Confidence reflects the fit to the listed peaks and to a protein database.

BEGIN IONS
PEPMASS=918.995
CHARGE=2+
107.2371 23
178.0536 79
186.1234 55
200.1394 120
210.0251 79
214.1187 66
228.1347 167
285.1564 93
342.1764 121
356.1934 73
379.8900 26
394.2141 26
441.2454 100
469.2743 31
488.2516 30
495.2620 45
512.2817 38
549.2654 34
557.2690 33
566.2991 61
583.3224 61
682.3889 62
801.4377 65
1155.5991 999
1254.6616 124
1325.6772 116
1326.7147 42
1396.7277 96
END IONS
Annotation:
ion	m/z
y7	801.4377
y10	1155.5991
y11	1254.6616
y13	1396.7277
b2	228.1347
b3	342.1764
b4	441.2454
b5	512.2817
b6	583.3224
b7	682.3889
b5-17	495.2620
b6-17	566.2991
a2	200.1394
int(NV-28)	186.1234
int(NV)	214.1187
int(NVA)	285.1564
int(NVAA)	356.1934
Candidate sequences:
#1 NINVAAVPQEPLESLSR | highly likely
Modifications: none | Elemental formula: C79H133N23O27 | Calculated mass: 1835.9741 Da | Backbone bonds with an ion: 7 of 16 | Stretches of unproven order: N1-I2, P8-E10, P11-R17

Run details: Digested with trypsin. The data come from Orbitrap Fusion. Note that fragments of known charge are reported as if singly charged.